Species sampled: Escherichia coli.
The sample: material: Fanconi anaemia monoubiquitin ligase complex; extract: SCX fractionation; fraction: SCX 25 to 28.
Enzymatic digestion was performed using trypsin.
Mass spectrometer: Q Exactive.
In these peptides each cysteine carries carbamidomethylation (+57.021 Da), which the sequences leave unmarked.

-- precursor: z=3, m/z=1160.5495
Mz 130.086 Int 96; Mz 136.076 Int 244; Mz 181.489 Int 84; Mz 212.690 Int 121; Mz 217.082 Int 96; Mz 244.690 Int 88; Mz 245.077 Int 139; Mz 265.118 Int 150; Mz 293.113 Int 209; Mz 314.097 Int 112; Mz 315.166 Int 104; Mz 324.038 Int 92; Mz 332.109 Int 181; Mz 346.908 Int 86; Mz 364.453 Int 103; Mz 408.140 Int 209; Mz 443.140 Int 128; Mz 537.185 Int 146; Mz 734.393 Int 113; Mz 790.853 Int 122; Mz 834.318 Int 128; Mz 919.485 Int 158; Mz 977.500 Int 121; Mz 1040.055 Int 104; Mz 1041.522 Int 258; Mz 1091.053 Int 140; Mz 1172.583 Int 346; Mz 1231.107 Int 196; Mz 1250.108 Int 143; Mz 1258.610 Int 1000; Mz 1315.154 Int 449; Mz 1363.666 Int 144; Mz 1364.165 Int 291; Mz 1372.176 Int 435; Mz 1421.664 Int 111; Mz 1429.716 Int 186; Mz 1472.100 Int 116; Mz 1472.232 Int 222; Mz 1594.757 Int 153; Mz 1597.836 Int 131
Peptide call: YEDESLNLGDYVEDQIESVTFDRITTQTAK
Conf.: fairly high, 90%
Alternative assignments: none in contention
Mods: none
Precursor error: +0.1 ppm
Explained intensity: 74%
Bond coverage: 11 of 29
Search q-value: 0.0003
Neutral mass: 3478.627 Da
Residues whose order the peaks leave open: Y1-E2, S5-L6, G9-D10, E13-D14, Q15-E17, S18-K30
Peak annotations:
y_22++ 1258.610
y_23++ 1315.154
y_24++ 1372.176
y_20++ 1172.583
y_24-NH3++ iso1 1364.165
y_18++ 1041.522
imm(Y) 136.076
y_26++ 1472.232
b_2 293.113
b_3 408.140
internal-DES 332.109
y_16++ 919.485
a_2 265.118
b_4 537.185
y_24-NH3++ 1363.666
y_22-NH3++ 1250.108
y_19++ 1091.053
internal-ED 245.077
b_7-NH3 834.318
y_13++ 734.393
internal-DES-H2O 314.097
internal-SLN 315.166
y_1-NH3 130.086
internal-ES 217.082